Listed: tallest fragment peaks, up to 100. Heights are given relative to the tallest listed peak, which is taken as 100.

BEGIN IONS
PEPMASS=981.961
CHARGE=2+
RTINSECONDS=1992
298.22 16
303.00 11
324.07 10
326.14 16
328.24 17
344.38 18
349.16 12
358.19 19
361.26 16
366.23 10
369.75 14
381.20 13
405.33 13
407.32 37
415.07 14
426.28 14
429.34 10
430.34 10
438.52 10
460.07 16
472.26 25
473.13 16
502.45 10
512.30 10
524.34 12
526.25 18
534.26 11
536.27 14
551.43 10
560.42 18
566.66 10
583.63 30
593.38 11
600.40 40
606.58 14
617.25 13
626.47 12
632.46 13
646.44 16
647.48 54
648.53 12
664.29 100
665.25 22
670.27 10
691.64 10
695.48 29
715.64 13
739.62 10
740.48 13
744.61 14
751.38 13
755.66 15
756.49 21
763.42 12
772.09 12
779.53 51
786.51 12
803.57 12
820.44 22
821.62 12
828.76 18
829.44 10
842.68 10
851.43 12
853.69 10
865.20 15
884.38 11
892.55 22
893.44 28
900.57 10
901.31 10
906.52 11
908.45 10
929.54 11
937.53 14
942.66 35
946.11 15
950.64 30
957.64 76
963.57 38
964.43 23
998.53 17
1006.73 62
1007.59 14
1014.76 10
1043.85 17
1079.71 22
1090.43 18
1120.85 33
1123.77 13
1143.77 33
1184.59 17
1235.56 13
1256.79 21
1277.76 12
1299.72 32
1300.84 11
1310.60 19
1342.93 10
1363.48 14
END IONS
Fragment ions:
407.32 → y3 +M(+15.99)LK
536.27 → y4 +E
664.29 → y5 +Q
779.53 → y6 +D
892.55 → y7 +I
1006.73 → y8 +N
1143.77 → y9 +H
1256.79 → y10 +L
560.42 → b5
820.44 → b7 +M(+15.99)L
957.64 → b8 +H
1184.59 → b10 +NI
1299.72 → b11 +D
646.44 → y5-H2O
647.48 → y5-NH3
472.26 → b4-NH3
803.57 → b7-NH3
648.53 → y5-NH3 isotope
665.25 → y5 isotope
821.62 → b7 isotope
1007.59 → y8 isotope
1300.84 → b11 isotope
Candidates: {"YNNPAM(+15.99)LHNIDQEM(+15.99)LK": "99%"}
Formula: C83H131N23O28S2
Calculated mass: 1961.8975 Da
Cleavages seen: 9 of 15
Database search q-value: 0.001
Protein match: COP9 signalosome complex subunit 3 (Cops3, O88543)
Protein's organism: Mus musculus
Order not shown by the fragments: Y1-A5, M14-K16

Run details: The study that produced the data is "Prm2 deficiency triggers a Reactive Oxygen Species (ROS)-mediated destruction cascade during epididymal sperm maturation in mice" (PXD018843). This sample is of Mus musculus origin. The peptides come from proteins digested with trypsin. Setup: LTQ Orbitrap Elite, CID. Low-resolution MS/MS; allow 0.5 m/z on fragment masses.